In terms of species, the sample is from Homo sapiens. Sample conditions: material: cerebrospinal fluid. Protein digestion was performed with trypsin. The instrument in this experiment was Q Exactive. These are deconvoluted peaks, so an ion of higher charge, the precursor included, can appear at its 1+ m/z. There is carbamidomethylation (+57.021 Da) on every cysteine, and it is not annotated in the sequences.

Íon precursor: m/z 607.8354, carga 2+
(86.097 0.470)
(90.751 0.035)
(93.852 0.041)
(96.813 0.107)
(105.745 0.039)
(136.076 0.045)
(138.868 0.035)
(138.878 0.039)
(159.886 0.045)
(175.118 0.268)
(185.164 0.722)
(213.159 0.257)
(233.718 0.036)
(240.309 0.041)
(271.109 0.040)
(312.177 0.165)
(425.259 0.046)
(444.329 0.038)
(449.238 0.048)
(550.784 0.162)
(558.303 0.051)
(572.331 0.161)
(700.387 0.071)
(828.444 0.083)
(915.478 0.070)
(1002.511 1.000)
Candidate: VLSSQQFLHR, probability 99%
Chemical formula: C54H87N17O15; Calculated mass: 1213.6568 Da; Error: -0.4 ppm; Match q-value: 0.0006; Protein: Calsyntenin-3 (CLSTN3, Q9BQT9); Location: 813-822; Neutral mass: 1213.656 Da; Specificity: one end was not made by the enzyme
Fragment assignments: 86.10 = imm L/I | 175.12 = y1 | 185.16 = a2 | 213.16 = b2 | 312.18 = y2 | 425.26 = y3 | 449.24 = y7-H2O++ | 558.30 = y9++ | 572.33 = y4 | 700.39 = y5 | 828.44 = y6 | 915.48 = y7 | 1002.51 = y8